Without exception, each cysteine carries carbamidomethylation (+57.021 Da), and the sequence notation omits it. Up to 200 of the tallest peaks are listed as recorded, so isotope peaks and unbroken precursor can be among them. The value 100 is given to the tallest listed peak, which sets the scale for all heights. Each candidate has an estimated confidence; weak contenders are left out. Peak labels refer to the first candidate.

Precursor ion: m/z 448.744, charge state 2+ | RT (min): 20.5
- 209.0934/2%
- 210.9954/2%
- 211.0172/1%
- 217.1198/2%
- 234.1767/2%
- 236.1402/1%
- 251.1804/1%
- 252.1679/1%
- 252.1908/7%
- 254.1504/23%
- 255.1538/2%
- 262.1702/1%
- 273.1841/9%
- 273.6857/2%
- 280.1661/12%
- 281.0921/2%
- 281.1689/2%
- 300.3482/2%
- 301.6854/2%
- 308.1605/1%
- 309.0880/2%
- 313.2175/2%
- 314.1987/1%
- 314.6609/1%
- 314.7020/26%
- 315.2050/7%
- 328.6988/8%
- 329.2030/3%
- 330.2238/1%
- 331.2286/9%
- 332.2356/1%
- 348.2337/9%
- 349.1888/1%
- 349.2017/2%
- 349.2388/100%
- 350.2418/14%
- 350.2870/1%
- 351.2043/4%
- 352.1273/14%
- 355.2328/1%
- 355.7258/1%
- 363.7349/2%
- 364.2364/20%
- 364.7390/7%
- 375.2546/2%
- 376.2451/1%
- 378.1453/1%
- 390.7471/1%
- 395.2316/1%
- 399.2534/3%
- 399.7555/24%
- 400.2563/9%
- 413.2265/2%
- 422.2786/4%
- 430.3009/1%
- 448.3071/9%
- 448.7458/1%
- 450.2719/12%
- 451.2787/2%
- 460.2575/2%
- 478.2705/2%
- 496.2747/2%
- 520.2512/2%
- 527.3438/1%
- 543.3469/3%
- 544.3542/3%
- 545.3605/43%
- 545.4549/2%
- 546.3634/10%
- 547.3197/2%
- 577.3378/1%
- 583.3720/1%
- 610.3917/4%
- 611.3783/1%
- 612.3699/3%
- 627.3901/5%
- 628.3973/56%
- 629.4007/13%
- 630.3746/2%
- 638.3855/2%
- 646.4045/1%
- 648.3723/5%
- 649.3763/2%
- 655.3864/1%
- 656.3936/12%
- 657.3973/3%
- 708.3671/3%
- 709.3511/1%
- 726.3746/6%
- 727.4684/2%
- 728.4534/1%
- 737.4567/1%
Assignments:
mz,ion
349.2388,y3+ +PTK[Label:2H(4)]
545.3605,y5+ +PV
273.1841,y5++
726.3746,y6+ +T[Phospho]
413.2265,y7++ +V
352.1273,b3+ +AVT[Phospho]
234.1767,y2-H2O+
331.2286,y3-H2O+
430.3009,y4-H2O+
628.3973,y6-H3PO4+
708.3671,y6-H2O+
709.3511,y6-NH3+
314.7020,y6-H3PO4++
727.4684,y7-H3PO4+
364.2364,y7-H3PO4++
254.1504,b3-H3PO4+
351.2043,b4-H3PO4+
547.3197,b6-H3PO4+
648.3723,b7-H3PO4+
399.7555,parent-H3PO4++
448.7458,parent++
281.0921,internal-VT[Phospho]
378.1453,internal-VT[Phospho]P
395.2316,internal-PVPT
255.1538,b3-H3PO4+ M+1
273.6857,y5++ M+1
315.2050,y6-H3PO4++ M+1
332.2356,y3-H2O+ M+1
350.2418,y3+ M+1
364.7390,y7-H3PO4++ M+1
400.2563,parent-H3PO4++ M+1
546.3634,y5+ M+1
629.4007,y6-H3PO4+ M+1
649.3763,b7-H3PO4+ M+1
ID: AVT[Phospho]PVPTK[Label:2H(4)]
Probability correct: 99%
Formula: C37H62[2H]4N9O14P; Matched intensity: 72%; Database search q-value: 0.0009; Taxon: Homo sapiens; Neutral mass: 895.473 Da; Stretches of unproven order: P4-V5, P6-K8

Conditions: The sample comes from Homo sapiens. Conditions of this sample: strain: Jurkat (CD22BBz CAR clone) co-incubated with NALM6; material: cells; time: 15 min co-incubation; extract: phosphopeptides (TiO2 and Fe-NTA enrichment); fraction: high pH fraction 6. The proteins were cleaved with trypsin. Run on Q Exactive HF-X, fragmented with HCD.